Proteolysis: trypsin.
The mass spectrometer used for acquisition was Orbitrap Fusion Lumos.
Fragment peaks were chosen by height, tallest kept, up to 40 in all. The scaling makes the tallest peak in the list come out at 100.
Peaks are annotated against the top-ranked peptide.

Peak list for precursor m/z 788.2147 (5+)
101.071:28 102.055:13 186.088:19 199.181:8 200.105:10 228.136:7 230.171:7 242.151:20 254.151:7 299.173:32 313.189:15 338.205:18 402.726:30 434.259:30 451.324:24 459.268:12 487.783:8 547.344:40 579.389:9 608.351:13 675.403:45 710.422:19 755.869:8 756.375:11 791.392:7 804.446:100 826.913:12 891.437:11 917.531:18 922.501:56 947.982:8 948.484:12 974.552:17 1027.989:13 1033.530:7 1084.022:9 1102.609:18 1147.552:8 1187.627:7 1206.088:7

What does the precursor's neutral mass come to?
Result 3936.037 Da; calc: (m/z − 1.00728) × 5.

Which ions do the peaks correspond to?
y1	451.324
y3	710.422
y5	922.501
y7	1187.627
y10^2	755.869
y11^2	791.392
y12^2	826.913
y13^2	891.437
y14^2	947.982
y15^2	1027.989
b1	434.259
b2	547.344
b3	675.403
b4	804.446
b5	917.531
b6	974.552
b7	1102.609
y6-NH3	1033.530
y17-NH3^2	1147.552
internal-GQ	186.088
internal-QA	200.105
internal-VQ	228.136
internal-IQ	242.151
internal-LGQ	299.173
internal-IQA	313.189
imm(Q)	101.071
imm(E)	102.055
y10^2 isotope	756.375
y14^2 isotope	948.484

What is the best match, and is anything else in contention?
[+304.2071]-EIQELGQLIQAVQQC[+57.0215]IEAAGHEHQPDMQK[+304.2071]
Reliability: 99%

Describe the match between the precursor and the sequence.
Theory gives m/z 788.2097; the error is then +6.4 ppm.

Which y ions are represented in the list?
y1, y3, y5, y7, y10, y11, y12, y13, y14 and y15.

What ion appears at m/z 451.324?
The ion at m/z 451.324 is y1, corresponding to the last residue (K), charge 1+.

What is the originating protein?
Vacuolar protein sorting-associated protein 16 homolog (Vps16, Q920Q4), residues 369 to 397.